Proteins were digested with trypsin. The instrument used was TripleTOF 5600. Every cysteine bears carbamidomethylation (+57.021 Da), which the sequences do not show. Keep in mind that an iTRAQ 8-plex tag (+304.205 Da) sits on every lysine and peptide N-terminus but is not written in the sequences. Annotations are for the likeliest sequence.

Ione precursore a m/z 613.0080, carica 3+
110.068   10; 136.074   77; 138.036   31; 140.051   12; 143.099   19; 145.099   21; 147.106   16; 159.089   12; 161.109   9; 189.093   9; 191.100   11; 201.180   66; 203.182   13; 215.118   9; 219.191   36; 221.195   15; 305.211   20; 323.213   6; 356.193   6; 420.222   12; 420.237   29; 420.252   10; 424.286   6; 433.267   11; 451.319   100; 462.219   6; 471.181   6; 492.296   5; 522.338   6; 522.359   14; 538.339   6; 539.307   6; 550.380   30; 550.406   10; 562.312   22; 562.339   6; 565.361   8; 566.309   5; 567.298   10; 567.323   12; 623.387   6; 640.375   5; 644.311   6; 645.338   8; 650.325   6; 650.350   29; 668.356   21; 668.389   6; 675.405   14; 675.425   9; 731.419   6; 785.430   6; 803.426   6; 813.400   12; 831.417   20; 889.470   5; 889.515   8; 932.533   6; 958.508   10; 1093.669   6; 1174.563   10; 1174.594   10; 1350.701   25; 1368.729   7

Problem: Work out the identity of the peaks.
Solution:
- y1 +K, 451.319
- y2 +V, 550.380
- b1 +D, 420.237
- b2 +F, 567.298
- b3 +T, 668.356
- b4 +Y, 831.417
- b7 +IDD, 1174.563
- b3-H2O, 650.350
- b4-H2O, 813.400
- a2, 539.307
- a4, 803.426
- imm. Y, 136.074
- tag ion, 305.211

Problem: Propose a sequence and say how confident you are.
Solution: DFTYIDDIVK
Probability: 99%